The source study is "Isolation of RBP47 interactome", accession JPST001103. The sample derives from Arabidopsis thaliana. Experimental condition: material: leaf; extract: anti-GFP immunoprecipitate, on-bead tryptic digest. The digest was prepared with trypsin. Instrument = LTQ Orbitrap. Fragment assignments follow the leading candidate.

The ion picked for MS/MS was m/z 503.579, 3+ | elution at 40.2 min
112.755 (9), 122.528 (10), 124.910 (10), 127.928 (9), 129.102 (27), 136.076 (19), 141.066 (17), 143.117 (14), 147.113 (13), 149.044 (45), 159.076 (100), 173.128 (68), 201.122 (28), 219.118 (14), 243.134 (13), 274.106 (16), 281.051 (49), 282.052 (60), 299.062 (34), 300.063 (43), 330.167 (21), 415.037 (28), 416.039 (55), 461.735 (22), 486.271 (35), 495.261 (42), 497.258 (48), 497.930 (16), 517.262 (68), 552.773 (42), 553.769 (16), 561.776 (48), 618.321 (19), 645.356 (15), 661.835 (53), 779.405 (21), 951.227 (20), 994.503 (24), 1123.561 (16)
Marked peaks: 129.102 is y(1)-H2O, 136.076 is immonium Y, 147.113 is y(1), 159.076 is a(2), 274.106 is b(3), 330.167 is internal SIE, 461.735 is y(8)²⁺, 497.258 is y(9)²⁺, 517.262 is y(5), 552.773 is y(10)-H2O²⁺, 561.776 is y(10)²⁺, 618.321 is y(11)²⁺, 645.356 is y(6), 661.835 is y(12)²⁺
Best hit: DASIEAYNKPGSEK
Posterior probability: 0.99
Elemental formula: C64H101N17O25
Calculated monoisotopic mass: 1507.7155 Da
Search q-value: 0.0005
Observed mass: 1507.715 Da
Order not fixed by the main ion series: D1-A2, Y7-N8, P10-E13